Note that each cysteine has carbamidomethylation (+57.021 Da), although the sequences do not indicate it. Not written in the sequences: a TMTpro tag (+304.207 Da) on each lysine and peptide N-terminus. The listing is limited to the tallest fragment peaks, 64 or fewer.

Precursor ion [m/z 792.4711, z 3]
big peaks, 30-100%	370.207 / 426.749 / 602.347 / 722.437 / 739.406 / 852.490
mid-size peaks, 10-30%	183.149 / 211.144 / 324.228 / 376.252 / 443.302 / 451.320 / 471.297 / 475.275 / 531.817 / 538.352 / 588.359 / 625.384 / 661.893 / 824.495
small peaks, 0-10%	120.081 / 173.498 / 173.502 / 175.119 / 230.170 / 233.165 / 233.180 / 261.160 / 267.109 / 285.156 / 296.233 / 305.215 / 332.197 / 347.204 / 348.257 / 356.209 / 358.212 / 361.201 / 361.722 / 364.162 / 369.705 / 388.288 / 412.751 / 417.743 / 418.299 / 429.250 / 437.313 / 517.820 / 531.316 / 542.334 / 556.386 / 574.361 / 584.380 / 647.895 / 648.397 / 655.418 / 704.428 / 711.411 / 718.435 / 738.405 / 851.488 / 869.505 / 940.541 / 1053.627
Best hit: APEHIPLLFIAFPSSK 99%
Modified residues: only the fixed ones
Theoretical neutral mass: 2374.3910 Da
Mass error: +0.2 ppm
Matched intensity: 87%
Cleavages seen: 14 of 15
Order not shown by the fragments: P2-E3
Annotated peaks:
b4++	370.207
y4+	722.437
b5++	426.749
b4+	739.406
b5+	852.490
b3+	602.347
b7++	531.817
internal-IP	211.144
internal-IPL	324.228
b1+	376.252
y1+	451.320
internal-IP-CO	183.149
b8++	588.359
y3+	625.384
b6++	475.275
y2+	538.352
b9++	661.893
internal-PLLF	471.297
a5+	824.495
y5+	869.505
intact tag	305.215
a4+	711.411
y6+	940.541
y4++	361.722
F immonium	120.081
b5-H2O++	417.743
b4-H2O++	361.201
internal-LF-CO	233.165
a1+	348.257
internal-PLLFI	584.380
internal-PEH	364.162
internal-LF	261.160
y4-H2O+	704.428
internal-PLLFIA	655.418
internal-FIA	332.197
y5-H2O+	851.488
b10++	718.435
internal-IPLL	437.313
internal-EH	267.109
y7+	1053.627
internal-IAFP	429.250

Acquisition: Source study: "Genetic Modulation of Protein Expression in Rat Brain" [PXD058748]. The biological source of the sample is Rattus norvegicus. The sample: material: whole brain. The sample was digested using trypsin. Data were collected with HCD fragmentation on Orbitrap Fusion.